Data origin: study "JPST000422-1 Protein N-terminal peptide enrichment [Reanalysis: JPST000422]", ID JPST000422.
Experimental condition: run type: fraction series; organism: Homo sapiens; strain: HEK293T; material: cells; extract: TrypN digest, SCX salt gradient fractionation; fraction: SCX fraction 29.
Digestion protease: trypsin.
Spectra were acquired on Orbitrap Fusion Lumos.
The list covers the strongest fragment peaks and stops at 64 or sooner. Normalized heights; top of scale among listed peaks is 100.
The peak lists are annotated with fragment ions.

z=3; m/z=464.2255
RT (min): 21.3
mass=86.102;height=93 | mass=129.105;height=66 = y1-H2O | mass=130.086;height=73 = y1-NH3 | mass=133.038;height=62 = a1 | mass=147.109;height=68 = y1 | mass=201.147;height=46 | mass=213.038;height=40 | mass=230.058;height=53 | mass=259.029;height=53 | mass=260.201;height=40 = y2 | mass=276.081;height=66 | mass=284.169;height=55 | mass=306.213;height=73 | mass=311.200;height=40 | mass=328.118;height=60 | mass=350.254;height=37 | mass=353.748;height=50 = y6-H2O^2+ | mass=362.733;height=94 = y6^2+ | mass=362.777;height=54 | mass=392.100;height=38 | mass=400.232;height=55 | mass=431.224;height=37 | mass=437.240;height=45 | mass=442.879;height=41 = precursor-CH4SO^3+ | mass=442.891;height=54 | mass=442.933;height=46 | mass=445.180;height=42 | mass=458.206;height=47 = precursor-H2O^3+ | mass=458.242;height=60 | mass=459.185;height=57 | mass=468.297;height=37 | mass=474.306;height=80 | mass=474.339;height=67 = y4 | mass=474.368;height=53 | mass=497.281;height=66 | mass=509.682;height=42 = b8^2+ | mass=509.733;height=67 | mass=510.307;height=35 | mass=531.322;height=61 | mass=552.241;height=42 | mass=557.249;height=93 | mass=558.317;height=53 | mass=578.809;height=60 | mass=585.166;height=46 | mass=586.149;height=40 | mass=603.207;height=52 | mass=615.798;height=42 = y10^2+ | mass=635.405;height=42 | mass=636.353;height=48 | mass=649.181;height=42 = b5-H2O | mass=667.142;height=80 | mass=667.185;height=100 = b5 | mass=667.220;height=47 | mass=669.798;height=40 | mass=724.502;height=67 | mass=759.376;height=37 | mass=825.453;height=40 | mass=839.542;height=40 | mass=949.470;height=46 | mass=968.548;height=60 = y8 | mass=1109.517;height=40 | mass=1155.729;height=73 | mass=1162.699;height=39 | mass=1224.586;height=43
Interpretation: C[Carbamidomethyl]DM[Oxidation]EDIHTLLK
Confidence in the match: 0.99
Competing matches: nothing close
Modifications: carbamidomethylation on C1 and oxidation on M3
Error: +20.0 ppm
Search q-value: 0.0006
Observed mass: 1389.655 Da